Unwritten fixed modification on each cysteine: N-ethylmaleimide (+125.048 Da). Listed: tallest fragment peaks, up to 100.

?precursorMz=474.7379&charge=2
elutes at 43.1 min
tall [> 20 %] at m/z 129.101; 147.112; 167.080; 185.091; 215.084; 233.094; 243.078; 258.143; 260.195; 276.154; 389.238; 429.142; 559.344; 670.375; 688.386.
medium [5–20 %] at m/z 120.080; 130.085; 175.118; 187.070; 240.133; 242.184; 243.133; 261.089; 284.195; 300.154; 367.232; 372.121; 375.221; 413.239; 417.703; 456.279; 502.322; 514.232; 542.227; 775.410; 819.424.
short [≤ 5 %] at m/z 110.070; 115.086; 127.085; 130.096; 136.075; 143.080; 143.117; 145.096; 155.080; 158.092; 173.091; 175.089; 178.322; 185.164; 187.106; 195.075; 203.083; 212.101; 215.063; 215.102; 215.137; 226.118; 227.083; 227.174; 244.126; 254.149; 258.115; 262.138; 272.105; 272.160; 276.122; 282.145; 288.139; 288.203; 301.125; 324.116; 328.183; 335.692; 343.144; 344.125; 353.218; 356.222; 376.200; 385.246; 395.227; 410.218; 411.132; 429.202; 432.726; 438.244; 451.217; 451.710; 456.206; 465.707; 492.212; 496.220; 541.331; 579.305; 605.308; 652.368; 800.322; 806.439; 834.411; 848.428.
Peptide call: EMEGLLEK, 99%
PTMs: none
Elemental formula: C40H69N9O15S
Theoretical neutral mass: 947.4634 Da
Backbone bonds with an ion: 7 of 7
Neutral mass: 947.461 Da
Order not shown by the fragments: none
Peaks accounted for: y1-H2O = 129.101; y1-NH3 = 130.085; y1 = 147.112; internal EG = 187.070; internal LE-CO = 215.137; internal LL = 227.174; a2 = 233.094; b2-H2O = 243.078; internal LE = 243.133; y2-H2O = 258.143; b2 = 261.089; y2 = 276.154; internal EGL-H2O = 282.145; internal GLL = 284.195; internal EGL = 300.154; y6-H2O++ = 335.692; b3-H2O = 372.121; y3 = 389.238; y7++ = 410.218; internal EGLL = 413.239; b4-H2O = 429.142; y4 = 502.322; y5-H2O = 541.331; b5-H2O = 542.227; y5 = 559.344; y6-H2O = 670.375; y6 = 688.386; y7 = 819.424

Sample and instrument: The study's record names Yarrowia lipolytica and Rhodotorula toruloides. Proteolysis: trypsin. Tandem mass spectra were obtained by HCD.